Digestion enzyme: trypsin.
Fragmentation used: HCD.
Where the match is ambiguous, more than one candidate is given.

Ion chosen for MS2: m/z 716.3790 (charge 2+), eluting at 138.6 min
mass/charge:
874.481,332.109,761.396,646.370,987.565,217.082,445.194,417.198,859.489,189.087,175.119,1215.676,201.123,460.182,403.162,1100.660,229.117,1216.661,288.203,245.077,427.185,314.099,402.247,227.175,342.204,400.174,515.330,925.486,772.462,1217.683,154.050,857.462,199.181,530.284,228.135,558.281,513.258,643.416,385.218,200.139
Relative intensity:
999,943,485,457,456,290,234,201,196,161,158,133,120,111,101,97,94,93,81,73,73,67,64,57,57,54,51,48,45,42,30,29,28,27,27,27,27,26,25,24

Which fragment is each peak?
175.119 = y1 +R, 288.203 = y2 +I, 402.247 = y3 +N, 515.330 = y4 +L, 646.370 = y5 +M, 761.396 = y6 +D, 874.481 = y7 +L, 987.565 = y8 +I, 1215.676 = y10 +DL, 217.082 = b2 +SE, 332.109 = b3 +D, 445.194 = b4 +L, 558.281 = b5 +I, 385.218 = y3-NH3, 857.462 = y7-NH3, 314.099 = b3-H2O, 427.185 = b4-H2O, 189.087 = a2, 417.198 = a4, 530.284 = a5, 199.181 = internal LI-CO, 200.139 = internal LN-CO, 201.123 = internal DL-CO, 227.175 = internal LI, 228.135 = internal LN, 229.117 = internal DL, 245.077 = internal ED, 342.204 = internal DLI

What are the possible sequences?
SEDLILDMLNIR
Assignment confidence: secure, 99%